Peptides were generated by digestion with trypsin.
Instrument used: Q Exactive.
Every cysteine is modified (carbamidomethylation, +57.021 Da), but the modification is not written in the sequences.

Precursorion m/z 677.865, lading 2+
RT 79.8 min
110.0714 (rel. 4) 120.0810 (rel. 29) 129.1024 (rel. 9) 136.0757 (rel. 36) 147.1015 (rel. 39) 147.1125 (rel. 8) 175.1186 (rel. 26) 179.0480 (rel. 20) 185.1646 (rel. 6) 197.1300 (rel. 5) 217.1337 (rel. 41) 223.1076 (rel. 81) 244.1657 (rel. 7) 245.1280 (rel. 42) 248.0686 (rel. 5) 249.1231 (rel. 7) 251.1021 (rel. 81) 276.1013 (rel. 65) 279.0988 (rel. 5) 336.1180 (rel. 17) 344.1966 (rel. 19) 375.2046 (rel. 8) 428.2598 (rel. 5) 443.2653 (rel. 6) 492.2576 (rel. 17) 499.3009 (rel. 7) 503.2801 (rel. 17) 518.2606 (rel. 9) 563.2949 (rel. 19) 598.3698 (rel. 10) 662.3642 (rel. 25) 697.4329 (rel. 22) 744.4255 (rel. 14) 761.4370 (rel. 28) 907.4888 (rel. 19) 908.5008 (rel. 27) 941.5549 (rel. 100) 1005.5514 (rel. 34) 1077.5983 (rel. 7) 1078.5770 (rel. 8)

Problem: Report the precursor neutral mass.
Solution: The calculation (m/z − 1.00728) × 2 returns 1353.715 Da.

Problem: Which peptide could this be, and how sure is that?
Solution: SYVPFVVAGIM[Oxidation]R, probability 99%

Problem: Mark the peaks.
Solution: 941.5549 -> y9-CH4SO, 223.1076 -> a2, 251.1021 -> b2, 245.1280 -> internal-PF, 217.1337 -> internal-PF-CO, 136.0757 -> imm Y, 1005.5514 -> y9, 120.0810 -> imm F, 761.4370 -> y7, 908.5008 -> y8, 175.1186 -> y1, 662.3642 -> y6, 697.4329 -> y7-CH4SO, 563.2949 -> y5, 344.1966 -> internal-VPF, 492.2576 -> y4, 503.2801 -> y9++, 598.3698 -> y6-CH4SO, 499.3009 -> y5-CH4SO, 443.2653 -> internal-VPFV, 428.2598 -> y4-CH4SO, 197.1300 -> internal-VP
Likely co-fragmented peptide: YDGLYLIEVDR (2+), giving 279.0988 -> b2, 336.1180 -> b3, 744.4255 -> y6, 907.4888 -> y7, 1077.5983 -> y9